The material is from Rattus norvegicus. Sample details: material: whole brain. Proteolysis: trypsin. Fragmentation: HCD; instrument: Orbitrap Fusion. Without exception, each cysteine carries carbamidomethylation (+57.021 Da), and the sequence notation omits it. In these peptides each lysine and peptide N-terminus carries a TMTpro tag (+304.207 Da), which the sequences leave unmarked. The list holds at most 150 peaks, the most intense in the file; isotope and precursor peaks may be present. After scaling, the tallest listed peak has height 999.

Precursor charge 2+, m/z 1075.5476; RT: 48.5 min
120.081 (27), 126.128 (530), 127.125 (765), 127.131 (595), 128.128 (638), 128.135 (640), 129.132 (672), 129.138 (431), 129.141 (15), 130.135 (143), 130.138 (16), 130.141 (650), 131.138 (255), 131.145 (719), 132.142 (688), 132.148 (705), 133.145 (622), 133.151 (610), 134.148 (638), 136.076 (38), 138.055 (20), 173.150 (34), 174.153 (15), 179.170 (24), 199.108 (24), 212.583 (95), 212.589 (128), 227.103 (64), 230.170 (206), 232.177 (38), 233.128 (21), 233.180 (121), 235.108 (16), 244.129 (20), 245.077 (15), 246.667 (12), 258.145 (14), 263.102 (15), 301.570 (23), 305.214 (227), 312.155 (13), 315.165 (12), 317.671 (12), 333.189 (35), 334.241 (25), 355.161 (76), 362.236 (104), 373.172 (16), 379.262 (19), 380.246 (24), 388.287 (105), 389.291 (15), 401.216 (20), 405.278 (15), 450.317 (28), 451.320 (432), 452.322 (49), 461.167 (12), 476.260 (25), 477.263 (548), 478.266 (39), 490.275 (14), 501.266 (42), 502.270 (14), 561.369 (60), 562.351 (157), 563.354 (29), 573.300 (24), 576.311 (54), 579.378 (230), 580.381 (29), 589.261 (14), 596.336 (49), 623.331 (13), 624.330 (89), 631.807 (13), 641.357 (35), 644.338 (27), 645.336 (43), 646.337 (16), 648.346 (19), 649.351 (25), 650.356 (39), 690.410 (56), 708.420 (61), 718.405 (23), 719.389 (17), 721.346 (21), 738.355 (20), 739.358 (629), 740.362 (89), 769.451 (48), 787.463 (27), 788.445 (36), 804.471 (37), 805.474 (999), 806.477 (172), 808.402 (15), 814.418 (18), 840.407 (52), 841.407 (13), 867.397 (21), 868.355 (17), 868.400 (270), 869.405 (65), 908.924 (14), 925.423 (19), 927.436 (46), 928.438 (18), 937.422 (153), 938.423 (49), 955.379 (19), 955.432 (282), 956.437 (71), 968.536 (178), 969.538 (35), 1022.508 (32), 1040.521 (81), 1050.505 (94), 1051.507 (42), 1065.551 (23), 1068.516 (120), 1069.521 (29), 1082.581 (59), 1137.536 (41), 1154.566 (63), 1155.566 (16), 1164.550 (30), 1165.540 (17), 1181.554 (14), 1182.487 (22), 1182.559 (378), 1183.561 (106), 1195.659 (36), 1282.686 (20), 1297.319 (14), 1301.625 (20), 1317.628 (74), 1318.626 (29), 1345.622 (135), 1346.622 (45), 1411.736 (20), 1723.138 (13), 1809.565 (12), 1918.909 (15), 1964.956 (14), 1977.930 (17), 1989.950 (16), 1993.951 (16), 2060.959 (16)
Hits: {"GDFDESLNYPEQK": "99%"}
Chemical formula: C83[13C]14H146N18[15N]4O32
Mass error: -0.8 ppm
Matched intensity: 89%
Bonds covered: 12 of 12
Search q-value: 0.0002
Protein: Vacuolar protein sorting-associated protein 29 (Vps29, B2RZ78)
Residues: 61-73
Taxon: Rattus norvegicus
Fragment assignments:
120.081 → immonium F
126.128 → reporter
127.125 → reporter
127.131 → reporter
128.128 → reporter
128.135 → reporter
129.132 → reporter
129.138 → reporter
129.141 → reporter
130.135 → reporter
130.138 → reporter
130.141 → reporter
131.138 → reporter
131.145 → reporter
132.142 → reporter
132.148 → reporter
133.145 → reporter
133.151 → reporter
134.148 → reporter
136.076 → immonium Y
199.108 → int. PE-CO
227.103 → int. PE
235.108 → int. DF-CO
245.077 → int. DE
263.102 → int. DF
305.214 → whole tag
315.165 → int. SLN
334.241 → a1+
355.161 → int. PEQ
362.236 → b1+
451.320 → y1+
452.322 → y1+ iso1
477.263 → b2+
478.266 → b2+ iso1
561.369 → y2-H2O+
562.351 → y2-NH3+
563.354 → y2-NH3+ iso1
579.378 → y2+
580.381 → y2+ iso1
596.336 → a3+
624.330 → b3+
690.410 → y3-H2O+
708.420 → y3+
721.346 → b4-H2O+
739.358 → b4+
740.362 → b4+ iso1
787.463 → y4-H2O+
788.445 → y4-NH3+
805.474 → y4+
806.477 → y4+ iso1
840.407 → a5+
841.407 → a5+ iso1
868.400 → b5+
869.405 → b5+ iso1
927.436 → a6+
928.438 → a6+ iso1
937.422 → b6-H2O+
938.423 → b6-H2O+ iso1
955.432 → b6+
956.437 → b6+ iso1
968.536 → y5+
969.538 → y5+ iso1
1040.521 → a7+
1050.505 → b7-H2O+
1051.507 → b7-H2O+ iso1
1065.551 → y6-NH3+
1068.516 → b7+
1069.521 → b7+ iso1
1082.581 → y6+
1154.566 → a8+
1155.566 → a8+ iso1
1164.550 → b8-H2O+
1182.559 → b8+
1183.561 → b8+ iso1
1195.659 → y7+
1282.686 → y8+
1317.628 → a9+
1318.626 → a9+ iso1
1345.622 → b9+
1346.622 → b9+ iso1
1411.736 → y9+